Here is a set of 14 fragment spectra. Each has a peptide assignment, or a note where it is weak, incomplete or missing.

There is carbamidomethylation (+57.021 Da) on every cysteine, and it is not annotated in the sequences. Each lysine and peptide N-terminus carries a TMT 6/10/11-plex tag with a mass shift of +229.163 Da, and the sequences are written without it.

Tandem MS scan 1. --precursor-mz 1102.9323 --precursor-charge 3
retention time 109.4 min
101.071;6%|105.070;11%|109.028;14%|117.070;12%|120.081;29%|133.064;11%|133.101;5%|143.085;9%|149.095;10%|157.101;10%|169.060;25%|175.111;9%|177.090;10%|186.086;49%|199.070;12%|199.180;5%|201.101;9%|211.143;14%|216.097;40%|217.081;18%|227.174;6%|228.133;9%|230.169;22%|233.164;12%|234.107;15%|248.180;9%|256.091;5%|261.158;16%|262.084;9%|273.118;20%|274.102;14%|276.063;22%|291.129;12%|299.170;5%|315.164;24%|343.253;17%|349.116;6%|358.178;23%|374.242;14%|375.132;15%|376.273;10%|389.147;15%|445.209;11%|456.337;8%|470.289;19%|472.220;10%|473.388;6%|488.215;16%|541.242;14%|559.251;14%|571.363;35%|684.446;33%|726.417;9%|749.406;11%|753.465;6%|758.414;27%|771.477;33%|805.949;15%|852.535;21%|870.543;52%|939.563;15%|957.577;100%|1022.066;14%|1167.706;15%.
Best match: LLDISVSPLM(ox)NSLVSQVICDVLFLIGQS with an M+1 precursor
Estimated confidence: medium
Also possible: LLDISVSPLM(ox)NSLVSQ(deam)VICDVLFLIGQS - very low
The extra dalton could be deamidation or an isotope peak.
Observed mass: 3305.775 Da (M+1 peak)
Peak identities (first sequence): 957.58 -> b7 | 870.54 -> b6 | 186.09 -> internal GQ | 216.10 -> y2-18 | 571.36 -> b3 | 684.45 -> b4 | 771.48 -> b5 | 120.08 -> immonium F | 315.16 -> internal NSL | 358.18 -> internal PLM(ox) | 276.06 -> internal CD | 230.17 -> cleaved tag | 852.54 -> b6-18 | 273.12 -> y3-18 | 217.08 -> y2-17 | 343.25 -> b1 | 261.16 -> internal LF | 488.22 -> internal VICD | 375.13 -> internal CDV | 234.11 -> y2 | 389.15 -> internal ICD | 939.56 -> b7-18 | 1167.71 -> b9 | 211.14 -> internal PL | 374.24 -> internal LFL | 274.10 -> y3-17 | 559.25 -> internal PLM(ox)NS | 291.13 -> y3 | 233.16 -> internal LF-28 | 445.21 -> internal SPLM(ox) | 472.22 -> internal PLM(ox)N | 228.13 -> internal QV | 262.08 -> internal M(ox)N | 456.34 -> b2 | 349.12 -> internal M(ox)NS | 101.07 -> immonium Q | 753.47 -> b5-18 | 227.17 -> internal LI | 299.17 -> internal IGQ | 199.18 -> internal LI-28

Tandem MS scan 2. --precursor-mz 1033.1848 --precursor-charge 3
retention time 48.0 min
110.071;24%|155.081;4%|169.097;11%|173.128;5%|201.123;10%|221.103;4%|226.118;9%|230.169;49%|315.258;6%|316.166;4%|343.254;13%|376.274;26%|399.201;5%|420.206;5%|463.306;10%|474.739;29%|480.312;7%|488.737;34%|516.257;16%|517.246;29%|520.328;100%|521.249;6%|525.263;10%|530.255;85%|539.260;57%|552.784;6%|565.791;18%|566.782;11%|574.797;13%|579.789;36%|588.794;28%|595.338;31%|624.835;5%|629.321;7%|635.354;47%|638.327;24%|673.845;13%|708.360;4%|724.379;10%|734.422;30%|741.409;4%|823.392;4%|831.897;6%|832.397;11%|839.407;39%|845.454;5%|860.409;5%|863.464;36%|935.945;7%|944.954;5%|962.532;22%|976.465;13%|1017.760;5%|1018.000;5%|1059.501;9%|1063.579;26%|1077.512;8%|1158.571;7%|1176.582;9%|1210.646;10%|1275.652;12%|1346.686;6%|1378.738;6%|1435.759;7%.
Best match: LHDEDHTVVASNN(deam)GPAFTVEVDGSK
Estimated confidence: fairly high
Also possible: LHDEDHTVVASN(deam)NGPAFTVEVDGSK - very low
The doubt is over which residue is modified.
Modifications: deamidation on N13
Formula: C128[13C]8H211N33[15N]2O47
Theoretical neutral mass: 3096.5406 Da
Intensity explained: 84%
Observed mass: 3096.533 Da
Order taken from the database: S11-N13, P15-A16
Peak identities (first sequence): 520.33 -> y3 | 530.26 -> b7-18^2 | 539.26 -> b7^2 | 230.17 -> cleaved tag | 635.35 -> y4 | 839.41 -> b5 | 863.46 -> y6 | 579.79 -> b8-18^2 | 488.74 -> b6^2 | 595.34 -> b3 | 734.42 -> y5 | 588.79 -> b8^2 | 1063.58 -> y8 | 376.27 -> y1 | 638.33 -> b9^2 | 110.07 -> immonium H | 962.53 -> y7 | 976.47 -> b6 | 343.25 -> b1 | 673.85 -> b10^2 | 1275.65 -> b9 | 169.10 -> internal PA | 832.40 -> b13^2 isotope | 463.31 -> y2 | 724.38 -> b4 | 1210.65 -> y9 | 201.12 -> internal TV | 1059.50 -> b7-18 | 1176.58 -> b8 | 226.12 -> internal GPA | 1077.51 -> b7 | 1158.57 -> b8-18 | 935.95 -> b16-17^2 | 480.31 -> b2 | 1435.76 -> y12 | 629.32 -> b9-18^2 | 831.90 -> b13^2 | 315.26 -> a1 | 1378.74 -> y11 | 1346.69 -> b10 | 860.41 -> b14^2 | 173.13 -> internal TV-28 | 845.45 -> y6-18 | 420.21 -> b5^2 | 155.08 -> internal GP | 316.17 -> internal PAF | 708.36 -> b11-18^2

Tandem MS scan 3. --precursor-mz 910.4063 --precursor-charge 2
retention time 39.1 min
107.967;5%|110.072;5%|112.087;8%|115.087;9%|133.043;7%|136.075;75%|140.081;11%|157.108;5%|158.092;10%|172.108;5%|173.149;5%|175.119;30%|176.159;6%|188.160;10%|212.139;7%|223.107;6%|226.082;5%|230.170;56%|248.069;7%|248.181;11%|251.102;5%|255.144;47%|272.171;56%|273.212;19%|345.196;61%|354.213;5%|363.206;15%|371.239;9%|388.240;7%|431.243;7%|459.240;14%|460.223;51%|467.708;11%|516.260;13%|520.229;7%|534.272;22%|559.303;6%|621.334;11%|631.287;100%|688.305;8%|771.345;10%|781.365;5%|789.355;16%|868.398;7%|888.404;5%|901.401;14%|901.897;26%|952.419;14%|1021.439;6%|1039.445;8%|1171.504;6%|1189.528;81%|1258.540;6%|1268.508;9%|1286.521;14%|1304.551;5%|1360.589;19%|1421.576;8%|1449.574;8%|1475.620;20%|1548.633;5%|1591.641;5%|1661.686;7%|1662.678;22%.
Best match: DNGN(deam)GTYSCSYVPR
Estimated confidence: high
Modifications: deamidation on N4
Formula: C73[13C]4H115N20[15N]O28S
Theoretical neutral mass: 1818.8046 Da
Intensity explained: 73%
Observed mass: 1818.798 Da
Order taken from the database: none
Peak identities: 631.29 -> b4 | 1189.53 -> y10 | 136.08 -> immonium Y | 345.20 -> b1 | 272.17 -> y2 | 230.17 -> cleaved tag | 255.14 -> y2-17 | 175.12 -> y1 | 901.90 -> precursor-17^2 | 1475.62 -> y13 | 789.36 -> b6 | 901.40 -> precursor-18^2 | 1286.52 -> b10 | 952.42 -> b7 | 459.24 -> b2 | 516.26 -> b3 | 621.33 -> y5 | 771.35 -> b6-18 | 158.09 -> y1-17 | 371.24 -> y3 | 1268.51 -> b10-18 | 1039.45 -> b8 | 1421.58 -> a11 | 688.31 -> b5 | 1449.57 -> b11 | 112.09 -> immonium R-17 | 133.04 -> immonium C(cam) | 248.07 -> internal SC | 868.40 -> y7 | 431.24 -> a2 | 1021.44 -> b8-18 | 223.11 -> internal YS-28 | 1304.55 -> y11 | 781.37 -> y6 | 354.21 -> y3-17 | 1548.63 -> b12 | 251.10 -> internal YS | 157.11 -> y1-18

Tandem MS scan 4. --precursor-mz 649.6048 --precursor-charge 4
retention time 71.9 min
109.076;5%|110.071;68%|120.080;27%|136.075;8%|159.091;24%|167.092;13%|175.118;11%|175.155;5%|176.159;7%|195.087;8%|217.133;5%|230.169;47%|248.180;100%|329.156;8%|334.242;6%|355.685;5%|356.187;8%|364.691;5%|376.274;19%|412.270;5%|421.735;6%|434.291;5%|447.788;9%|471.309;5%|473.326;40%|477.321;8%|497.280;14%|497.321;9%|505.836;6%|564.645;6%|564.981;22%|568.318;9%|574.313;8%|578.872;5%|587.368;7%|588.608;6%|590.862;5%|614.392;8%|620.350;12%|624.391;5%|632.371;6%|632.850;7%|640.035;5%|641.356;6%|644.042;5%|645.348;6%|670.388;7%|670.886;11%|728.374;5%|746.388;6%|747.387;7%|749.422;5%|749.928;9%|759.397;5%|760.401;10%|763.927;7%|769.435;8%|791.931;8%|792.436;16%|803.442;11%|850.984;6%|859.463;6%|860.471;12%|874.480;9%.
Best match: STAATDVNGFKPSGSENPK with an M+1 precursor
Estimated confidence: low
Also possible: STAATDVN(deam)GFKPSGSENPK - very low
The extra dalton could be deamidation or an isotope peak.
Observed mass: 2594.390 Da (M+1 peak)
Peak identities (first sequence): 230.17 -> cleaved tag | 473.33 -> y2 | 120.08 -> immonium F | 376.27 -> y1 | 860.47 -> y6 | 803.44 -> y5 | 587.37 -> y3 | 859.46 -> b13-17^2 | 421.74 -> y6-18^2 | 645.35 -> y14^3

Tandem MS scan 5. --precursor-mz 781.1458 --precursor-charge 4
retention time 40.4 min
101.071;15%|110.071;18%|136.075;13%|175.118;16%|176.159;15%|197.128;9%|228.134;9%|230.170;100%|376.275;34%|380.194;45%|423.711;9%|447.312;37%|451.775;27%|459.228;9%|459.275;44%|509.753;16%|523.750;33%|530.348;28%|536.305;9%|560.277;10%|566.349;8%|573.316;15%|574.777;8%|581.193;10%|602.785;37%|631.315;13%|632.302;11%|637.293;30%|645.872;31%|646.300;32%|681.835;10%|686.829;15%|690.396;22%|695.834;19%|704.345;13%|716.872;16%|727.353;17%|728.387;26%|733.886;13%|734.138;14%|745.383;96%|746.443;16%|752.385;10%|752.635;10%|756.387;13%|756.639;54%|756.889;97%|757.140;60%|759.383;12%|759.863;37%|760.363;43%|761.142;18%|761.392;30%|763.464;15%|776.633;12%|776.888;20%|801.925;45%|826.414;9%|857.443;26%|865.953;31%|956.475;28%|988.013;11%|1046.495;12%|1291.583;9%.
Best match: REEDSAETGSVQIGSAEQDRPLCK with an M+1 precursor
Estimated confidence: high
Modifications: only the fixed ones
Formula: C122[13C]8H216N36[15N]2O48S
Theoretical neutral mass: 3119.5559 Da
Intensity explained: 52%
Observed mass: 3120.554 Da (M+1 peak)
Order taken from the database: R1-E3, T8-G9, S15-E17, Q18-D19, P21-L22
Peak identities: 230.17 -> cleaved tag | 745.38 -> y11^2 | 801.93 -> y12^2 | 380.19 -> b4^2 | 760.36 -> b12^2 isotope | 759.86 -> b12^2 | 602.79 -> b9^2 | 376.28 -> y1 | 523.75 -> b7^2 | 646.30 -> b10^2 | 865.95 -> y13^2 | 637.29 -> b10-18^2 | 451.78 -> y5^2 | 857.44 -> y13-17^2 | 776.89 -> precursor-17^4 isotope | 695.83 -> b11^2 | 716.87 -> y10^2 | 746.44 -> y4 | 573.32 -> y7^2 | 101.07 -> immonium Q | 686.83 -> b11-18^2 | 1046.50 -> b7 | 776.63 -> precursor-17^4 | 759.38 -> b4 | 536.31 -> y2 | 423.71 -> b5^2 | 459.23 -> b6^2 | 826.41 -> y21^3 | 228.13 -> internal VQ | 1291.58 -> b10

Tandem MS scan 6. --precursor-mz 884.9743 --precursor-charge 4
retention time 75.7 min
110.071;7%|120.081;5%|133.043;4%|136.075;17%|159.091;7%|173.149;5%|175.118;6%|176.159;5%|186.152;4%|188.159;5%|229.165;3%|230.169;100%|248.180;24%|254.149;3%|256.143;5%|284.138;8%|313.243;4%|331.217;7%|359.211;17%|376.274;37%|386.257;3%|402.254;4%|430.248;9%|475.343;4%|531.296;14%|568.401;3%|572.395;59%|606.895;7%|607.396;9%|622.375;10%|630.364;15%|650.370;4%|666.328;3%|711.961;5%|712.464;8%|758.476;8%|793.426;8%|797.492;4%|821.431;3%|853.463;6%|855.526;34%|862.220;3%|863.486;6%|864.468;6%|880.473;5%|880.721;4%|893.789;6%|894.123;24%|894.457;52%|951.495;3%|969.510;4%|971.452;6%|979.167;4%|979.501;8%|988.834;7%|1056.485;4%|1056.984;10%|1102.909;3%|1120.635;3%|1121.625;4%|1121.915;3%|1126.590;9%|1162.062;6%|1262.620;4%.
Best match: EATVYASALCCVDRDGNPIKPWPVK with an M+3 precursor
Estimated confidence: high
Modifications: only the fixed ones
Formula: C149[13C]12H256N37[15N]3O44S2
Theoretical neutral mass: 3532.8779 Da
Intensity explained: 75%
Observed mass: 3535.868 Da (M+3 peak)
Order taken from the database: A8-D13, R14-D15, G16-N17, P18-I19
Peak identities: 230.17 -> cleaved tag | 572.40 -> y3 | 894.46 -> b20^3 2nd isotope | 376.27 -> y1 | 855.53 -> y5 | 894.12 -> b20^3 isotope | 359.21 -> b1 | 136.08 -> immonium Y | 630.36 -> b4 | 531.30 -> b3 | 622.38 -> y12^3 | 1056.98 -> b17^2 isotope | 430.25 -> b2 | 607.40 -> y6^2 isotope | 712.46 -> y8^2 isotope | 758.48 -> y4 | 793.43 -> b5 | 284.14 -> internal PW | 331.22 -> a1 | 159.09 -> immonium W | 606.90 -> y6^2 | 864.47 -> b6 | 893.79 -> b20^3 | 711.96 -> y8^2 | 256.14 -> internal PW-28 | 1056.49 -> b17^2 | 133.04 -> immonium C(cam) | 402.25 -> a2 | 475.34 -> y2 | 797.49 -> y10^2 | 951.50 -> b7 | 568.40 -> internal PIK

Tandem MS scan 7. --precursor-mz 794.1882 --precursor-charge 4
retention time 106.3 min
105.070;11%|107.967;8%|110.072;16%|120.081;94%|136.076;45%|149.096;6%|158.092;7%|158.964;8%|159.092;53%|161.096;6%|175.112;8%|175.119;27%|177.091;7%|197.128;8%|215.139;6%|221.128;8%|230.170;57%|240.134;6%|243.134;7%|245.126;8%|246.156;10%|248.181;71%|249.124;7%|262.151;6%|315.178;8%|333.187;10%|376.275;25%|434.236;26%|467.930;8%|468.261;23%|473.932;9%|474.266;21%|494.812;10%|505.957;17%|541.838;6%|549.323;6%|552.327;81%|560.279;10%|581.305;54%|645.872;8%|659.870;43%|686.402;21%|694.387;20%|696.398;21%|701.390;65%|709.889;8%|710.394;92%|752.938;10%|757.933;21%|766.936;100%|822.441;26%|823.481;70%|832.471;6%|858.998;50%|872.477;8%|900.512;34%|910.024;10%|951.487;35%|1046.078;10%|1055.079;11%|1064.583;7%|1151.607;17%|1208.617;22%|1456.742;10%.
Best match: SVNKTDSQTLLATFGSLEQLFTASR with an M+1 precursor
Estimated confidence: high
Modifications: only the fixed ones
Formula: C134[13C]8H232N34[15N]2O45
Theoretical neutral mass: 3171.7181 Da
Intensity explained: 69%
Observed mass: 3172.724 Da (M+1 peak)
Order taken from the database: S1-T5, S7-Q8, T13-F14
Peak identities: 766.94 -> b10^2 | 120.08 -> immonium F | 710.39 -> b9^2 | 552.33 -> b6^2 | 823.48 -> b11^2 | 701.39 -> b9-18^2 | 230.17 -> cleaved tag | 581.31 -> y5 | 859.00 -> b12^2 | 659.87 -> b8^2 | 951.49 -> y8 | 900.51 -> b13-18^2 | 175.12 -> y1 | 822.44 -> y7 | 434.24 -> y4 | 1208.62 -> y11 | 757.93 -> b10-18^2 | 694.39 -> y6 | 1151.61 -> y10 | 1055.08 -> b16^2 | 494.81 -> b5^2 | 333.19 -> y3 | 1046.08 -> b16-18^2 | 1456.74 -> y13 | 197.13 -> internal TL-18 | 315.18 -> y3-18 | 221.13 -> internal TF-28 | 245.13 -> y2-17 | 1064.58 -> y9 | 158.09 -> y1-17 | 249.12 -> internal TF | 243.13 -> internal LE | 215.14 -> internal TL | 262.15 -> y2

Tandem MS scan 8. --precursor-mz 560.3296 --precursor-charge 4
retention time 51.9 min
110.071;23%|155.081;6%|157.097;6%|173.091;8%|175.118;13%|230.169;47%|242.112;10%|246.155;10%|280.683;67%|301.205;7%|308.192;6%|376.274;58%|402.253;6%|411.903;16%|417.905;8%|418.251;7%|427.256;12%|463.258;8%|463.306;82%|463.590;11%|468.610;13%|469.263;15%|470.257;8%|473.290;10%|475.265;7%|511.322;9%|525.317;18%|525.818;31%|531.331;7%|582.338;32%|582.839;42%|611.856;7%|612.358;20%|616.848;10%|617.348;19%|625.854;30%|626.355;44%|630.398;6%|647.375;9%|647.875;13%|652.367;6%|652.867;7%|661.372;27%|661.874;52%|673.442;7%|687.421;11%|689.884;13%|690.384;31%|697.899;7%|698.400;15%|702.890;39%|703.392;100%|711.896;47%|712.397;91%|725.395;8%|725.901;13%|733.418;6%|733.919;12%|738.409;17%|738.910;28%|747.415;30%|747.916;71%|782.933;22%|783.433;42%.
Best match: ATPRPTPVNSATAALPSK with an M+1 precursor
Estimated confidence: high
Modifications: only the fixed ones
Formula: C93[13C]8H171N25[15N]2O29
Theoretical neutral mass: 2236.2945 Da
Intensity explained: 76%
Observed mass: 2237.289 Da (M+1 peak)
Order taken from the database: P3-T6, P7-V8
Peak identities: 703.39 -> b12-18^2 isotope | 712.40 -> b12^2 isotope | 463.31 -> y2 | 747.92 -> b13^2 isotope | 280.68 -> y3^2 | 376.27 -> y1 | 661.87 -> b11^2 isotope | 230.17 -> cleaved tag | 711.90 -> b12^2 | 626.36 -> b10^2 isotope | 582.84 -> b9^2 isotope | 783.43 -> y14-17^2 | 702.89 -> b12-18^2 | 582.34 -> b9^2 | 525.82 -> b8^2 isotope | 747.42 -> b13^2 | 625.85 -> b10^2 | 738.91 -> b13-18^2 isotope | 661.37 -> b11^2 | 782.93 -> b14^2 | 617.35 -> b10-18^2 isotope | 525.32 -> b8^2 | 738.41 -> b13-18^2 | 427.26 -> b6^2 | 616.85 -> b10-18^2 | 173.09 -> internal AT | 418.25 -> b6-18^2 | 673.44 -> y4 | 652.87 -> b11-18^2 isotope | 301.21 -> b1 | 402.25 -> b2 | 155.08 -> internal AT-18 | 652.37 -> b11-18^2

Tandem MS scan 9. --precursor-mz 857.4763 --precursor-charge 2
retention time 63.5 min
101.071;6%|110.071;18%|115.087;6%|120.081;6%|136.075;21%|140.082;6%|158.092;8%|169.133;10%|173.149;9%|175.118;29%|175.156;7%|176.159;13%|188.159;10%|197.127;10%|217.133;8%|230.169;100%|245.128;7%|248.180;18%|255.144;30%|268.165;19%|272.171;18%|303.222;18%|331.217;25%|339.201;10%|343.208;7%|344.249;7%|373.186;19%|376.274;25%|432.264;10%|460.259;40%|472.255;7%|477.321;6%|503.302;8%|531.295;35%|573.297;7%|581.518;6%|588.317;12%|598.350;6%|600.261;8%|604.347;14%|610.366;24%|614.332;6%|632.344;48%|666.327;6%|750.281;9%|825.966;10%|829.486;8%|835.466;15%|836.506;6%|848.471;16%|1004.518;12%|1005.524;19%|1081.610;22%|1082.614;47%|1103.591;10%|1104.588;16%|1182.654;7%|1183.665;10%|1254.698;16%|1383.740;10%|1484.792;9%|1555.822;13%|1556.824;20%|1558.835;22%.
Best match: TEATPFQVPVAAPR with an M+1 precursor
Estimated confidence: high
Modifications: only the fixed ones
Formula: C75[13C]4H126N19[15N]O22
Theoretical neutral mass: 1711.9460 Da
Intensity explained: 64%
Observed mass: 1712.938 Da (M+1 peak)
Order taken from the database: P5-Q7, P9-A11
Peak identities: 230.17 -> cleaved tag | 632.34 -> b4 | 1082.61 -> y10 isotope | 460.26 -> b2 | 531.30 -> b3 | 255.14 -> y2-17 | 175.12 -> y1 | 331.22 -> b1 | 610.37 -> y6 | 1081.61 -> y10 | 1005.52 -> b7 isotope | 373.19 -> internal PFQ | 268.17 -> internal PVA | 303.22 -> a1 | 272.17 -> y2 | 848.47 -> precursor-17^2 | 1104.59 -> b8 isotope | 604.35 -> a4 | 1004.52 -> b7 | 339.20 -> internal PVAA | 432.26 -> a2 | 1103.59 -> b8 | 1183.67 -> y11 isotope | 158.09 -> y1-17 | 503.30 -> a3 | 343.21 -> y3 | 472.26 -> internal PFQV | 1182.65 -> y11 | 614.33 -> b4-18 | 120.08 -> immonium F | 101.07 -> immonium Q

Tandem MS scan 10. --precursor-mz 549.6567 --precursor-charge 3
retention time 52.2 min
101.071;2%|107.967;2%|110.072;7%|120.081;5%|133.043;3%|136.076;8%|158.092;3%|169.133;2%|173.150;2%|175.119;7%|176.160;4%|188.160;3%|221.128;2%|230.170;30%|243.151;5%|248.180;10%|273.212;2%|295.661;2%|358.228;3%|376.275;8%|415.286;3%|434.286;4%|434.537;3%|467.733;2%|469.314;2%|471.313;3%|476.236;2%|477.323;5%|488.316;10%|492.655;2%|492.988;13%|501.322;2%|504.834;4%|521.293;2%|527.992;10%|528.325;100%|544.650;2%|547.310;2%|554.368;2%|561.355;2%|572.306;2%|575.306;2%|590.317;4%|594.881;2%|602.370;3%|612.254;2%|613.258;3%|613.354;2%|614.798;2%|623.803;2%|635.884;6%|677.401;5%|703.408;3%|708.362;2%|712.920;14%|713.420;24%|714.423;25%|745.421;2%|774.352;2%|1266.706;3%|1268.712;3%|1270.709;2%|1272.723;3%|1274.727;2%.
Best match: unidentified
Observed mass: 1645.948 Da

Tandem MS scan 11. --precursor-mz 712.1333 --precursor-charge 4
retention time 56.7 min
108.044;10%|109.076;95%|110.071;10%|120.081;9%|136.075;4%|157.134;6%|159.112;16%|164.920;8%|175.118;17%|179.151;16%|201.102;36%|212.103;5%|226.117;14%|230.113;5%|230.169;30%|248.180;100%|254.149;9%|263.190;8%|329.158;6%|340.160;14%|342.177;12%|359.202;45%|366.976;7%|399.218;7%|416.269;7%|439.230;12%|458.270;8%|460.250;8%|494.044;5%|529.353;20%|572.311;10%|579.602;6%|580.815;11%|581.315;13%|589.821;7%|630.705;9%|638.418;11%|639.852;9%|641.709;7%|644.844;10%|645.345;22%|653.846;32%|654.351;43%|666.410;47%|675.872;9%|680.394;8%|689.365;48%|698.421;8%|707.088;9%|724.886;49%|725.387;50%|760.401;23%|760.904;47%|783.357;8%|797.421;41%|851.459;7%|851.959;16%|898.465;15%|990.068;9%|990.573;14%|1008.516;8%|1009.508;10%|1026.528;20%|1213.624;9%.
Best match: SVLHPPGSSSQAAAISVQTPQNVPSR with an M+1 precursor
Estimated confidence: high
Modifications: only the fixed ones
Formula: C119[13C]4H203N36[15N]O40
Theoretical neutral mass: 2843.5093 Da
Intensity explained: 62%
Observed mass: 2844.504 Da (M+1 peak)
Order taken from the database: S1-V2, P5-S10, I15-V17, P20-Q21, P24-S25
Peak identities: 725.39 -> y14-18^2 | 724.89 -> b13^2 | 689.37 -> b12^2 | 760.90 -> y15-18^2 | 666.41 -> b4 | 359.20 -> y3 | 654.35 -> y12-18^2 | 797.42 -> y7 | 653.85 -> b11^2 | 230.17 -> cleaved tag | 760.40 -> b14^2 | 645.35 -> b11-18^2 isotope | 529.35 -> b3 | 1026.53 -> y9 | 175.12 -> y1 | 851.96 -> b16-17^2 | 898.47 -> y8 | 226.12 -> internal PQ | 340.16 -> internal PQN | 581.32 -> b10-18^2 isotope | 439.23 -> internal PQNV | 342.18 -> y3-17 | 580.82 -> b10-18^2 | 638.42 -> a4 | 572.31 -> y5 | 644.84 -> b11-18^2 | 1009.51 -> y9-17 | 110.07 -> immonium H | 458.27 -> y4 | 1008.52 -> y9-18 | 416.27 -> b2 | 589.82 -> b10^2 | 851.46 -> b16-18^2 | 399.22 -> y7^2 | 230.11 -> internal QT | 212.10 -> internal QT-18

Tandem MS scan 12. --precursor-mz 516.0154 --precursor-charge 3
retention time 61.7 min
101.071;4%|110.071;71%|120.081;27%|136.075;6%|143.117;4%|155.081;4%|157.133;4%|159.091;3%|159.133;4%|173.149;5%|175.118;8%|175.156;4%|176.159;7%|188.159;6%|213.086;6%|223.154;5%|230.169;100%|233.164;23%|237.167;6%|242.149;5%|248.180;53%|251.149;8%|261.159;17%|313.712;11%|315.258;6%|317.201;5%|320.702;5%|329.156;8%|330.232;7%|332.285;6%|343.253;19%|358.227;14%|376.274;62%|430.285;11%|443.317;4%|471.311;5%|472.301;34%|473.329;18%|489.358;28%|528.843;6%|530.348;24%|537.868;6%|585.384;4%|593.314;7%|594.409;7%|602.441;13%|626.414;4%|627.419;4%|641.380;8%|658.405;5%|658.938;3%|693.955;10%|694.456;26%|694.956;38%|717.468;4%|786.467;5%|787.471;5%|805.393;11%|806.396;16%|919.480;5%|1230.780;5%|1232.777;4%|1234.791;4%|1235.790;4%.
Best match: QLKDLLK with an M+1 precursor
Estimated confidence: fairly high
Modifications: only the fixed ones
Formula: C63[13C]12H132N13[15N]3O17
Theoretical neutral mass: 1544.0270 Da
Intensity explained: 35%
Observed mass: 1545.024 Da (M+1 peak)
Order taken from the database: none
Peak identities: 230.17 -> cleaved tag | 376.27 -> y1 | 472.30 -> b4^2 | 489.36 -> y2 | 358.23 -> b1 | 602.44 -> y3 | 330.23 -> a1 | 594.41 -> y6^2 | 528.84 -> b5^2 | 537.87 -> y5^2 | 471.31 -> b2 | 443.32 -> a2 | 585.38 -> b6^2 | 717.47 -> y4 | 101.07 -> immonium Q

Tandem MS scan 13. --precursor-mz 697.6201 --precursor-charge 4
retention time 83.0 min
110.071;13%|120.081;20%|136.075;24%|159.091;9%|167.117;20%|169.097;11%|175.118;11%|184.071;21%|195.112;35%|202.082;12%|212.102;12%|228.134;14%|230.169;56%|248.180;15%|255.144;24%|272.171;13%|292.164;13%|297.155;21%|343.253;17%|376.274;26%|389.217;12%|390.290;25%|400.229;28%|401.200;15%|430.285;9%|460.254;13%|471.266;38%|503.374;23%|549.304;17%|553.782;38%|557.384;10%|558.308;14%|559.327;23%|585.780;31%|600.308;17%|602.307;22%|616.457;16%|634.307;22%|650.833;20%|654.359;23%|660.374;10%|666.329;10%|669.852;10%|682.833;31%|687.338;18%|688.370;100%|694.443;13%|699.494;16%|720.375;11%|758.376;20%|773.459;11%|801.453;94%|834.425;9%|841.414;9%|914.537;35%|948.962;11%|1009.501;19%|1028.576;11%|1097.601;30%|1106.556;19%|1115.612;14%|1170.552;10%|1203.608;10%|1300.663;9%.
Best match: SLEEILNSIPPPPPPAM(ox)ASEAGAPR with an M+1 precursor
Estimated confidence: fairly high
Modifications: oxidation on M17
Formula: C120[13C]4H201N30[15N]O39S
Theoretical neutral mass: 2785.4523 Da
Intensity explained: 73%
Observed mass: 2786.451 Da (M+1 peak)
Order taken from the database: S1-L2, I9-P11, P14-M17, G22-A23
Peak identities: 688.37 -> b4 | 801.45 -> b5 | 230.17 -> cleaved tag | 553.78 -> y12-64^2 | 471.27 -> y5 | 195.11 -> internal PP | 914.54 -> b6 | 585.78 -> y12^2 | 682.83 -> y14^2 | 1097.60 -> b8-18 | 400.23 -> y4 | 255.14 -> y2-17 | 559.33 -> b3 | 634.31 -> y13^2 | 602.31 -> y13-64^2 | 184.07 -> internal NS-18 | 297.16 -> internal AGAP | 650.83 -> y14-64^2 | 167.12 -> internal PP-28 | 758.38 -> y8 | 1009.50 -> y11-64 | 1106.56 -> y12-64 | 687.34 -> y7 | 600.31 -> y6 | 1115.61 -> b8 | 228.13 -> internal LN | 292.16 -> internal PPP | 272.17 -> y2 | 460.25 -> internal PPPPA | 389.22 -> internal PPPP | 202.08 -> internal NS | 175.12 -> y1 | 1028.58 -> b7 | 169.10 -> internal PA | 773.46 -> a5 | 660.37 -> a4 | 1170.55 -> y12 | 1203.61 -> y13-64 | 1300.66 -> y14-64 | 841.41 -> y9-64 | 430.29 -> b2

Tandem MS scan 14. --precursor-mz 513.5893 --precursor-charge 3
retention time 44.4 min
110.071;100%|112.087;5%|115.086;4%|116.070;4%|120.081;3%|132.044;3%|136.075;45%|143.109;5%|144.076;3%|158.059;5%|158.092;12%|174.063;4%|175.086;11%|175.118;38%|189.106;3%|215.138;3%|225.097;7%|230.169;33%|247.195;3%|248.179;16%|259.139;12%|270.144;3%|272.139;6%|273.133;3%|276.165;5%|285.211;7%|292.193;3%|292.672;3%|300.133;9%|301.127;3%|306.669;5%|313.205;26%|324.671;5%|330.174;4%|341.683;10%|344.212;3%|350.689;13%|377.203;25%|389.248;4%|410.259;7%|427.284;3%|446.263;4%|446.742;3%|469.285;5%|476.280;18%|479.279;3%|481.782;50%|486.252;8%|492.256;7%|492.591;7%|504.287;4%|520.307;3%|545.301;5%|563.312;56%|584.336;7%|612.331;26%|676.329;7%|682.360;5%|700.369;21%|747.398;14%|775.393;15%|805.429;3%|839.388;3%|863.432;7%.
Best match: M(ox)PW(ox)YHSSLTR
Estimated confidence: medium
Also possible: M(ox)P(ox)WYHSSLTR - very low
The doubt is over which residue is modified.
Observed mass: 1537.746 Da
Peak identities (first sequence): 110.07 -> immonium H | 563.31 -> y5 | 136.08 -> immonium Y | 175.12 -> y1 | 230.17 -> cleaved tag | 612.33 -> b3-64 | 377.20 -> b1 | 700.37 -> y6 | 476.28 -> y4 | 775.39 -> b4-64 | 350.69 -> y6^2 | 259.14 -> y2-17 | 158.09 -> y1-17 | 341.68 -> y6-18^2 | 300.13 -> internal PW(ox) | 492.59 -> precursor-64^3 isotope | 863.43 -> y7 | 492.26 -> precursor-64^3 | 410.26 -> b2-64 | 676.33 -> b3 | 225.10 -> internal HS | 272.14 -> internal PW(ox)-28 | 112.09 -> immonium R-17 | 276.17 -> y2 | 682.36 -> y6-18 | 545.30 -> y5-18 | 389.25 -> y3 | 446.26 -> a2 | 839.39 -> b4 | 301.13 -> internal YH | 215.14 -> internal LT | 273.13 -> internal YH-28

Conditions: Source species: Mus musculus. Sample details: material: CD4+ T cell blasts; extract: streptavidin affinity purification; mixed: p110δ-AviTag vs control pull-down, unstimulated vs TCR-stimulated. The sample was digested using trypsin. The mass spectrometer used was Q Exactive Plus, with HCD as the fragmentation method.